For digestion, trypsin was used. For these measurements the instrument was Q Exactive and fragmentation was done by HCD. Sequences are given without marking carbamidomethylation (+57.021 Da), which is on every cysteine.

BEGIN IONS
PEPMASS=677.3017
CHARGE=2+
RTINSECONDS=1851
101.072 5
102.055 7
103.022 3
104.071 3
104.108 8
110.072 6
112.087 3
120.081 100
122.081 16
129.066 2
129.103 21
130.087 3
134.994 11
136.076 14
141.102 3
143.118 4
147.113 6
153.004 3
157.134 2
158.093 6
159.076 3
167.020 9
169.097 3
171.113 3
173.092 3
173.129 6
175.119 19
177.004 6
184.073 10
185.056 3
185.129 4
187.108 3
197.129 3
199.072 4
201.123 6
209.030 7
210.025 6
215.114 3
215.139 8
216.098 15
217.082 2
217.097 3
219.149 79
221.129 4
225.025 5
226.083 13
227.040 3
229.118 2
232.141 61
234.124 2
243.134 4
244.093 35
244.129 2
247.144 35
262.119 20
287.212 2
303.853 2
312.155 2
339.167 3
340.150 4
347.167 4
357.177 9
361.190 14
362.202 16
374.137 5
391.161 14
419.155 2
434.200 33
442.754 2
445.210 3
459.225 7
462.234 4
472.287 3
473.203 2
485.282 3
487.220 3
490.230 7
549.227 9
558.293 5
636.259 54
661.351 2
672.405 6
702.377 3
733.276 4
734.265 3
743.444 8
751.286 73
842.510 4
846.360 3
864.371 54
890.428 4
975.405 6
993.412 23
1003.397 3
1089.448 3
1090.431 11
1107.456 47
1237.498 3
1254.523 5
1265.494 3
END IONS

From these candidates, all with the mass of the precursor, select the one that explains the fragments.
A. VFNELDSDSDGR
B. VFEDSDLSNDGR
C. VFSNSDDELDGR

Chosen: A (VFNELDSDSDGR).

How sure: confident
Ion assignments: imm E 102.055, imm R-17 112.087, imm F 120.081, y1-17 158.093, y1 175.119, LD-28 internal 201.123, y2-17 215.114, EL-28 internal 215.139, NE-28 internal 216.098, a2 219.149, NE-18 internal 226.083, LD internal 229.118, y2 232.141, FN-28 internal 234.124, EL internal 243.134, NE internal 244.093, b2 247.144, FN internal 262.119, NEL-18 internal 339.167, y3 347.167, NEL internal 357.177, b3 361.190, FNE internal 391.161, y4 434.200, a4 462.234, b4-17 473.203, b4 490.230, y5 549.227, y6 636.259, y7-18 733.276, y7-17 734.265, y7 751.286, y8-18 846.360, y8 864.371, y9-18 975.405, y9 993.412, y10-18 1089.448, y10-17 1090.431, y10 1107.456, y11-17 1237.498, y11 1254.523